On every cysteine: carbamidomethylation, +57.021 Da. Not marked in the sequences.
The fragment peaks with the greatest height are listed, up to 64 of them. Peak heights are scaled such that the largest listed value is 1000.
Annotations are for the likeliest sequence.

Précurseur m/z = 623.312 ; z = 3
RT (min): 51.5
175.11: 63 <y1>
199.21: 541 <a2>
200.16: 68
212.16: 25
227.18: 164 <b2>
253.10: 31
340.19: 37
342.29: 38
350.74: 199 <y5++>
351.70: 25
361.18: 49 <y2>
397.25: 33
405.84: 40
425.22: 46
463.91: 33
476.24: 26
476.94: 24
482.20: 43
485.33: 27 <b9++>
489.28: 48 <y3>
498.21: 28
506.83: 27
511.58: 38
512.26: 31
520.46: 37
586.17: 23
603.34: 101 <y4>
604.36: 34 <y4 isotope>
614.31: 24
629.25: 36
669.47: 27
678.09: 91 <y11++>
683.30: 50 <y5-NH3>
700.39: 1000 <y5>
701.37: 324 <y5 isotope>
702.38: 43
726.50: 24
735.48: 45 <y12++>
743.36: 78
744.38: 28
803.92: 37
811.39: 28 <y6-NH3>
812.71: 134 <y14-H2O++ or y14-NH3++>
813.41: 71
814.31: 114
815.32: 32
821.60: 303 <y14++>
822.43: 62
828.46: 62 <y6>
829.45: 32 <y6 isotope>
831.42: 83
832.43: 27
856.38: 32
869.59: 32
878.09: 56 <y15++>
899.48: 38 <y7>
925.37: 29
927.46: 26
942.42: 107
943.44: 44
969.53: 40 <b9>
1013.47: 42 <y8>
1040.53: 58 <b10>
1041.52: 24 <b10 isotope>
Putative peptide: IITADHGFNAQPNQWR, 99%
Mods: none | Monoisotopic mass: 1866.9125 Da | Share of listed intensity explained: 69% | Bonds covered: 12 of 15 | Order taken from the database: T3-A4, H6-F8

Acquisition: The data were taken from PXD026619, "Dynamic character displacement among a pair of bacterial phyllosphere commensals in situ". Organisms in this study: Rhizobium sp. Leaf68 and Sphingomonas sp. Leaf257. Protease used: trypsin. MS2 spectra: HCD, acquired on Orbitrap Fusion. Expect fragment mass errors of up to 0.5 m/z.